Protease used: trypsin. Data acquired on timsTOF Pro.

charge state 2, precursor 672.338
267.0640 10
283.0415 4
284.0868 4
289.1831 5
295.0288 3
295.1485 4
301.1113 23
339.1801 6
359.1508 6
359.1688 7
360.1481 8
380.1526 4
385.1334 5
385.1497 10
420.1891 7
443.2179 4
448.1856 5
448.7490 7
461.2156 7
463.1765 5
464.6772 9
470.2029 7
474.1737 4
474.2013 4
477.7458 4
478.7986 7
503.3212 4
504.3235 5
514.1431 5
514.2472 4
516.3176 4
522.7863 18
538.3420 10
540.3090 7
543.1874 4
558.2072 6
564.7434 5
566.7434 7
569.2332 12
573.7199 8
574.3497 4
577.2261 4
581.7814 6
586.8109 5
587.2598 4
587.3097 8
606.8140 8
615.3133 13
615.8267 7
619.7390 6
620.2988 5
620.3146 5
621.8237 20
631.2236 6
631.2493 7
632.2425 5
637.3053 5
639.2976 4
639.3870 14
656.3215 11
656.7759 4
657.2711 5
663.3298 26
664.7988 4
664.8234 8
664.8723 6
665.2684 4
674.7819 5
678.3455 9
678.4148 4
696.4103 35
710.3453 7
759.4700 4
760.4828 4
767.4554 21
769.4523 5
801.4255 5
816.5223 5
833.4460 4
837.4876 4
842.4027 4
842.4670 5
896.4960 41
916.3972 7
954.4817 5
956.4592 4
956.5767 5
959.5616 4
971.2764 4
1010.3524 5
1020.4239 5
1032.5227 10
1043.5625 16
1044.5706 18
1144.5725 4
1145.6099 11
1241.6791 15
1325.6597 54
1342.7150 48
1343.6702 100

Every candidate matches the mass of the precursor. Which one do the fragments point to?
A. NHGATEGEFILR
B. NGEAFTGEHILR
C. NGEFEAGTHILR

The answer is C. The number of matched b and y ions is 1 for A, 5 for B and 12 for C.

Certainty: 0.99
Identified fragments: 284.0868 is b3-17 | 301.1113 is b3 | 420.1891 is a4 | 448.1856 is b4 | 448.7490 is y8(2+) | 538.3420 is y4 | 577.2261 is b5 | 586.8109 is y10(2+) | 606.8140 is y11-17(2+) | 615.3133 is y11(2+) | 631.2236 is b6-17 | 639.3870 is y5 | 663.3298 is p-18(2+) | 678.4148 is y6-18 | 696.4103 is y6 | 767.4554 is y7 | 896.4960 is y8 | 1043.5625 is y9 | 1044.5706 is y9 13C | 1343.6702 is p